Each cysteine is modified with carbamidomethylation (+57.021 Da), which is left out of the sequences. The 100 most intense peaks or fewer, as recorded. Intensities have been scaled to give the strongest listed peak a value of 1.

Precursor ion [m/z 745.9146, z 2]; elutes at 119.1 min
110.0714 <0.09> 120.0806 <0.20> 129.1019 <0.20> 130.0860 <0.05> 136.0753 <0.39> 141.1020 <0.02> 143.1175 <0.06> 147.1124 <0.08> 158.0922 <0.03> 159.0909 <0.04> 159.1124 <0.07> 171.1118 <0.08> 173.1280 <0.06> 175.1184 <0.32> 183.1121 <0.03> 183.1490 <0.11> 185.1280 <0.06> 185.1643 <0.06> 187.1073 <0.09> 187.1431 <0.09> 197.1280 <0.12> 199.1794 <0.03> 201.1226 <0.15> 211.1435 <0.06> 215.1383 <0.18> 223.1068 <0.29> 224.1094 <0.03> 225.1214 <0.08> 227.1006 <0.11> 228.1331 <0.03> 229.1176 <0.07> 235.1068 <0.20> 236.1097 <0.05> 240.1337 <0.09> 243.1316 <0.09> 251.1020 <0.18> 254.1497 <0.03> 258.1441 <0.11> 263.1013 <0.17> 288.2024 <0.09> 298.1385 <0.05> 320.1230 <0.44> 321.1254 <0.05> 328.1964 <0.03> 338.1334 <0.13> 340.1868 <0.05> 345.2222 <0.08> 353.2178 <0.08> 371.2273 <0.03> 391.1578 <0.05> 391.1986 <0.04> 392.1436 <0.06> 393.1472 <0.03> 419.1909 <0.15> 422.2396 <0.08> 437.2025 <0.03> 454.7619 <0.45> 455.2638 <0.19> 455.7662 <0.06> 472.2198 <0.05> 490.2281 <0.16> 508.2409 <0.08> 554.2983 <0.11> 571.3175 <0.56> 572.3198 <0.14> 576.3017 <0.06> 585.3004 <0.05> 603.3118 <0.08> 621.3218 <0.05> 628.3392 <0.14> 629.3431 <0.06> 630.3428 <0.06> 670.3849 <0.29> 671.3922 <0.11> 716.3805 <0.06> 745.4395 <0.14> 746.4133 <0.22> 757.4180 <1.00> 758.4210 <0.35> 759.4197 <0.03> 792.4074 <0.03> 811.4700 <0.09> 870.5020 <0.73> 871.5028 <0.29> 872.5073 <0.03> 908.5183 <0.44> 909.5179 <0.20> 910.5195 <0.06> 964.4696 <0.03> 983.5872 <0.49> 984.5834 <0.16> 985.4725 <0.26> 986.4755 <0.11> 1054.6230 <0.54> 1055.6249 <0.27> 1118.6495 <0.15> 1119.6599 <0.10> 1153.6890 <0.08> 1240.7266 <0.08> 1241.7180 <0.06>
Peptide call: SYSVALLSVPEAVR
ID confidence: secure, 99%
Formula: C67H111N17O21
Calculated mass: 1489.8140 Da
Share of listed intensity explained: 61%
Bond coverage: 10 of 13
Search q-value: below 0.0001
Protein's organism: Mus musculus
Precursor neutral mass: 1489.815 Da
Stretches of unproven order: S1-Y2, P10-E11, A12-V13
Fragment ions:
y_7	757.4180
y_8	870.5020
y_5	571.3175
y_10	1054.6230
y_9	983.5872
b_3-18	320.1230
immonium Y	136.0753
y_7 iso1	758.4210
y_1	175.1184
y_8 iso1	871.5028
a_2	223.1068
y_6	670.3849
y_10 iso1	1055.6249
b_2	251.1020
y_9 iso1	984.5834
b_5-18	490.2281
int LS	201.1226
b_4-18	419.1909
y_5 iso1	572.3198
b_3	338.1334
int VP	197.1280
int SVA	258.1441
int PE	227.1006
y_6 iso1	671.3922
int SVA-18	240.1337
int SV	187.1073
b_6-18	603.3118
y_11	1153.6890
y_3	345.2222
int VA	171.1118
y_12	1240.7266
b_5	508.2409
int SV-28	159.1124
int LS-28	173.1280
int AL	185.1280
int VA-28	143.1175
int PEA	298.1385
b_6	621.3218
b_3-18 iso1	321.1254
y_8 iso2	872.5073
int LS-18	183.1121
a_2 iso1	224.1094
int SVAL	371.2273
y_7 iso2	759.4197
y_1-17	158.0922
b_4	437.2025
y_3-17	328.1964

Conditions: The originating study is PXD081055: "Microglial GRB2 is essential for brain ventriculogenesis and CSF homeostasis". The sample under study is from Mus musculus. Conditions of this sample: material: whole brain; genotype: wild type (Grb2 fl/fl control). enzyme=trypsin. The instrument was Q Exactive Plus, and the fragmentation method was HCD.